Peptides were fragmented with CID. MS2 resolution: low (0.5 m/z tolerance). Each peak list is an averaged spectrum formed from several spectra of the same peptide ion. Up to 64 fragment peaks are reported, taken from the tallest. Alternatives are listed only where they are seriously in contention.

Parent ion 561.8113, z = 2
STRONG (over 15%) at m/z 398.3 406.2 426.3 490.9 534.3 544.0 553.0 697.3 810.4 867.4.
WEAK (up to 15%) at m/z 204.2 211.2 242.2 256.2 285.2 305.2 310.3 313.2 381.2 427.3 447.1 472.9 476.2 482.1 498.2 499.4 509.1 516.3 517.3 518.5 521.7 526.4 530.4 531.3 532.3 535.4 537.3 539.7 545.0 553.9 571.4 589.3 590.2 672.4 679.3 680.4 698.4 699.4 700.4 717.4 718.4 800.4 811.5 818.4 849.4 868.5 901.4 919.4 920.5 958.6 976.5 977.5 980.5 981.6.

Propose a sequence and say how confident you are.
  AALGLYQTTGK (confidence 99%)

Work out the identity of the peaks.
y6+	697.3
y9++	490.9
y8+	867.4
parent-H2O++	553.0
b5+	426.3
y5+	534.3
y4+	406.2
y7+	810.4
b7+	717.4
y6+ 13C	698.4
b6+	589.3
y8+ 13C	868.5
b9+	919.4
b4+	313.2
y9+	980.5
y10++	526.4
y3+	305.2
b8+	818.4
y5+ 13C	535.4
b9-H2O+	901.4
b3+	256.2
y2+	204.2
b8-H2O+	800.4
y5-H2O+	516.3
b10+	976.5
y6-H2O+	679.3
a4+	285.2
b7+ 13C	718.4
y7+ 13C	811.5
b9+ 13C	920.5
b7-NH3+	700.4
y8-H2O+	849.4
b5+ 13C	427.3
y9+ 13C	981.6
b10-H2O+	958.6
b6+ 13C	590.2
b10+ 13C	977.5

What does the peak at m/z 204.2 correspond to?
The signal at m/z 204.2 is annotated y2+: the last 2 residues (GK), charge 1+.

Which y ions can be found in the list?
y2, y3, y4, y5, y6, y7, y8, y9 and y10.

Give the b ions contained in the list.
b3, b4, b5, b6, b7, b8, b9 and b10.